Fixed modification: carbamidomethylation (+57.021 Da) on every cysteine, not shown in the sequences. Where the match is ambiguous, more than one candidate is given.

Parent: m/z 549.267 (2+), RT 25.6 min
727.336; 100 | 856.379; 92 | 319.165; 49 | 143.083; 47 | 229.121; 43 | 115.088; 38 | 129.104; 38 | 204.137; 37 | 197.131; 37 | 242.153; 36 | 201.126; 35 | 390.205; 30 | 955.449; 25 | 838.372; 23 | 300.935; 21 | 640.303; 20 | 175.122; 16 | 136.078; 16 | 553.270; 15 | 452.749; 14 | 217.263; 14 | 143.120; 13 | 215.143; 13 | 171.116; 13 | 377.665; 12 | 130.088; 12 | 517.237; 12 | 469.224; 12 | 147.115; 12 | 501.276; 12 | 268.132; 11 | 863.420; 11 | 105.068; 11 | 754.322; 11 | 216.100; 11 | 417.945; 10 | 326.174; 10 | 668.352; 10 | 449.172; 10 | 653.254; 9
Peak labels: 147.115 = y1, 204.137 = y2, 319.165 = y3, 390.205 = y4, 553.270 = y5, 640.303 = y6, 727.336 = y7, 856.379 = y8, 955.449 = y9, 143.083 = b2, 242.153 = b3, 129.104 = y1-18, 130.088 = y1-17, 268.132 = y5-18^2, 838.372 = y8-18, 469.224 = y9-18^2, 115.088 = a2, 143.120 = int AV-28, 171.116 = int AV, 201.126 = int VE-28, 229.121 = int VE, 136.078 = Y immonium
Putative peptide: AAVESSYADGK
ID confidence: 0.99
Mods: none
Monoisotopic mass: 1096.5037 Da
Share of listed intensity explained: 75%
Bonds covered: 9 of 10
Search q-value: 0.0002
From protein: 2,3-bisphosphoglycerate-independent phosphoglycerate mutase (gpmI, A0AAW9K1F3)
Measured neutral mass: 1096.519 Da
Order not fixed by the main ion series: none

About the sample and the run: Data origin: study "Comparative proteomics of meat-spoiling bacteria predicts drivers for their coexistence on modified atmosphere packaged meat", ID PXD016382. The protease here was trypsin. These are HCD spectra acquired on Q Exactive HF-X.